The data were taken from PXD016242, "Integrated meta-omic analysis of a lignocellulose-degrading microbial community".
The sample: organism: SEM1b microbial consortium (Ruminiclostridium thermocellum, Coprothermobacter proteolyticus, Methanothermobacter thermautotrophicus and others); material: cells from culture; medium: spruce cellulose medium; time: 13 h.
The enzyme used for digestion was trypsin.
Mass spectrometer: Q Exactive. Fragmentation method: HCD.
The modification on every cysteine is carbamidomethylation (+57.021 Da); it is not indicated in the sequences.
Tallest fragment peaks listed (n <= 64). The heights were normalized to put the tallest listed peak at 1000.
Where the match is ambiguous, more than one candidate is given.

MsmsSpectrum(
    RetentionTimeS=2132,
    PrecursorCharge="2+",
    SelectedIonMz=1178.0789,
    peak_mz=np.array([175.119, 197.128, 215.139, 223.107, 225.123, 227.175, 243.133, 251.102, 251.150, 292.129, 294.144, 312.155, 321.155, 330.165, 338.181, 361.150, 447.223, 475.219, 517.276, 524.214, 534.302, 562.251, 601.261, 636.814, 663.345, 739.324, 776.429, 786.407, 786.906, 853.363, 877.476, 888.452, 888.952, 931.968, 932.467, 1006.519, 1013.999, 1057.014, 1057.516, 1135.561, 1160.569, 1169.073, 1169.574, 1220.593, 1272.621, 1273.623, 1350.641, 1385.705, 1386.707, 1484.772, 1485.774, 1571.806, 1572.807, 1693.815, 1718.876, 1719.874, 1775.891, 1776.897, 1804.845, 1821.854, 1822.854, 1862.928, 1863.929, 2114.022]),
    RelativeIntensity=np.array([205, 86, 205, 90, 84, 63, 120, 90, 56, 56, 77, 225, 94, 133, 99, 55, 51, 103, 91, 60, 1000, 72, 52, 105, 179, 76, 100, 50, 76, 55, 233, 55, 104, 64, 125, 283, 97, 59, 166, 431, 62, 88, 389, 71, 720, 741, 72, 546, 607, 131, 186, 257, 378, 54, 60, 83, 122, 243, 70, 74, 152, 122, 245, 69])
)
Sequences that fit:
#1 ELSYSGFSVLHEETLEPVYR (0.99)
Mods: none; Calculated mass: 2354.1430 Da; Precursor error: +0.1 ppm; Protein: Aspartokinase (Cthe_1375, A3DF78); Residues: 248-267; Stretches of unproven order: E1-L2, P17-V18
Assignments: 175.119 [y1]; 197.128 [PV internal]; 215.139 [a2]; 223.107 [SY-CO internal]; 225.123 [b2-H2O]; 243.133 [b2]; 251.102 [SY internal]; 251.150 [LH internal]; 292.129 [SGF internal]; 312.155 [b3-H2O]; 321.155 [y2-NH3]; 330.165 [b3]; 338.181 [y2]; 475.219 [b4-H2O]; 517.276 [y4-NH3]; 534.302 [y4]; 562.251 [b5-H2O]; 636.814 [y10^2]; 663.345 [y5]; 776.429 [y6]; 786.407 [y13^2]; 786.906 [y13^2 isotope]; 877.476 [y7]; 888.452 [y15^2]; 888.952 [y15^2 isotope]; 931.968 [y16^2]; 932.467 [y16^2 isotope]; 1006.519 [y8]; 1057.014 [y18^2]; 1135.561 [y9]; 1169.073 [p-H2O^2]; 1169.574 [p-NH3^2]; 1220.593 [b11]; 1272.621 [y10]; 1273.623 [y10 isotope]; 1385.705 [y11]; 1386.707 [y11 isotope]; 1484.772 [y12]; 1485.774 [y12 isotope]; 1571.806 [y13]; 1572.807 [y13 isotope]; 1718.876 [y14]; 1719.874 [y14 isotope]; 1775.891 [y15]; 1776.897 [y15 isotope]; 1821.854 [b16]; 1822.854 [b16 isotope]; 1862.928 [y16]; 1863.929 [y16 isotope]